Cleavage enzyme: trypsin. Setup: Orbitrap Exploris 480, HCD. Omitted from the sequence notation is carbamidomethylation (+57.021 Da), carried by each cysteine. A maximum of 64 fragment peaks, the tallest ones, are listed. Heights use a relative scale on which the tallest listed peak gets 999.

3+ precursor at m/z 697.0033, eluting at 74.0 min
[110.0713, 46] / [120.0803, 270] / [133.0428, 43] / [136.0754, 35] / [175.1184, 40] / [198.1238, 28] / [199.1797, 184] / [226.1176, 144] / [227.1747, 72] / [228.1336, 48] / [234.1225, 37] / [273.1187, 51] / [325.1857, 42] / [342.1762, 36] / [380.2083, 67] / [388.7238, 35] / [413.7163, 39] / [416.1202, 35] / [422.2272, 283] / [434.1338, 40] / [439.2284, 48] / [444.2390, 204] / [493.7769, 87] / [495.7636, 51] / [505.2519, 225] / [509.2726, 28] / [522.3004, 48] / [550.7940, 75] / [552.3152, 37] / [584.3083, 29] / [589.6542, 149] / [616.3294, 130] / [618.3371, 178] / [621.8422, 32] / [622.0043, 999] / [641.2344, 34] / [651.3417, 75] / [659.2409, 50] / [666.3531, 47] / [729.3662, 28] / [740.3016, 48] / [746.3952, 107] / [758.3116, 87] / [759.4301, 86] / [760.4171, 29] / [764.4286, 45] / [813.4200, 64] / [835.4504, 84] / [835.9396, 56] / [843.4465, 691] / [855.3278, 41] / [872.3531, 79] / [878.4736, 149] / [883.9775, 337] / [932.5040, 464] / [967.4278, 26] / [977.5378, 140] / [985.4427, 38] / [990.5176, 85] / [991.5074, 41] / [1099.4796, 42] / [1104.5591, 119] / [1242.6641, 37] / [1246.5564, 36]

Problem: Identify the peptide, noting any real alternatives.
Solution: EGSCPQVNINFPQLGLCR
ID confidence: 99%
Other contenders: nothing close

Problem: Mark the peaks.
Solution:
175.12: y1+
505.25: y4+
618.34: y5+
746.40: y6+
843.45: y7+
422.23: y7++
990.52: y8+
495.76: y8++
1104.56: y9+
666.35: y11++
434.13: b4+
659.24: b6+
758.31: b7+
872.35: b8+
985.44: b9+
1099.48: b10+
1246.56: b11+
729.37: y6-NH3+
413.72: y7-NH3++
416.12: b4-H2O+
641.23: b6-H2O+
740.30: b7-H2O+
855.33: b8-NH3+
967.43: b9-H2O+
325.19: int PQV
342.18: int QVN
439.23: int PQVN
552.32: int PQVNI
120.08: imm F
133.04: imm C(cam)

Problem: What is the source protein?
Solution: WAP four-disulfide core domain protein 2 (WFDC2, Q14508), residues 77 to 94.

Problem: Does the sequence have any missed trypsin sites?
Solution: No, none.

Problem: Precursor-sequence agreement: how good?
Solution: From the calculated m/z, 697.0033, an error of 0.0 ppm follows.